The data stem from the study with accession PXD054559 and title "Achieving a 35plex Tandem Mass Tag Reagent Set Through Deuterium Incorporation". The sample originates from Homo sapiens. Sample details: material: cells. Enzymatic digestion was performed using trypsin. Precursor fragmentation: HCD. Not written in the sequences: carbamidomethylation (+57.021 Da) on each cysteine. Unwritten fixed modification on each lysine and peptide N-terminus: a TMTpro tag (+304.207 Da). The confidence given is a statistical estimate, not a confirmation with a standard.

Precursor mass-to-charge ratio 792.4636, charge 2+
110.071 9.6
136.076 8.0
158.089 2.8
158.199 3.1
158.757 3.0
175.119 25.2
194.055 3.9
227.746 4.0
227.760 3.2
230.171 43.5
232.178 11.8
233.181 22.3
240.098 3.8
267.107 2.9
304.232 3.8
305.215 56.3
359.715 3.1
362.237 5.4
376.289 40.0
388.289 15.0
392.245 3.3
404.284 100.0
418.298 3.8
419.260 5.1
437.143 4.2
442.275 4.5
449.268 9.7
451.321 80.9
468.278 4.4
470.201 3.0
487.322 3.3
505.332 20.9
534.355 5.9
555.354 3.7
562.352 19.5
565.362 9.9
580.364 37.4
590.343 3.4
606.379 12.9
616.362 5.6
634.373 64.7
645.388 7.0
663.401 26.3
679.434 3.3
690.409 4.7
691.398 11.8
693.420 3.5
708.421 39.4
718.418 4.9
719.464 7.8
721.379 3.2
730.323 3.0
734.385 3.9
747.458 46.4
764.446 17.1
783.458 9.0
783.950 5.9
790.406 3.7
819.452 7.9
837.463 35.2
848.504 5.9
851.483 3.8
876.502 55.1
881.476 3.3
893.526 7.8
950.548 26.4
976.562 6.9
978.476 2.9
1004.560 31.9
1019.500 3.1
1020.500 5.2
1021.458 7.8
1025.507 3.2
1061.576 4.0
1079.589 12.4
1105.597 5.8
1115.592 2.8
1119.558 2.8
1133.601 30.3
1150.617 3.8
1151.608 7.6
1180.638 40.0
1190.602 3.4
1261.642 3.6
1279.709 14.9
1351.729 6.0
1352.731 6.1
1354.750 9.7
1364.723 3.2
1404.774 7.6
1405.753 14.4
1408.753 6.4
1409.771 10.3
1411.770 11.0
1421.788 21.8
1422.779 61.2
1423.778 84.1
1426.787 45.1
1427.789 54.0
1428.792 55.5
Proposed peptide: VTELEQEK
Conf.: confident, 99%
Other possibilities: none
PTMs: only the fixed ones
Molecular formula: C57[13C]14H120N12[15N]4O23
Cleavages seen: 7 of 7
Protein match: Unconventional myosin-Va (MYO5A, Q9Y4I1)
Order taken from the database: none
Identified fragments:
305.215  tag ion
376.289  a1
404.284  b1
451.321  y1
487.322  b2-H2O
505.332  b2
562.352  y2-H2O
580.364  y2
606.379  a3
616.362  b3-H2O
634.373  b3
690.409  y3-H2O
691.398  y3-NH3
708.421  y3
719.464  a4
747.458  b4
783.458  precursor-H2O 2+
783.950  precursor-NH3 2+
819.452  y4-H2O
837.463  y4
848.504  a5
876.502  b5
950.548  y5
976.562  a6
1004.560  b6
1061.576  y6-H2O
1079.589  y6
1115.592  b7-H2O
1133.601  b7
1180.638  y7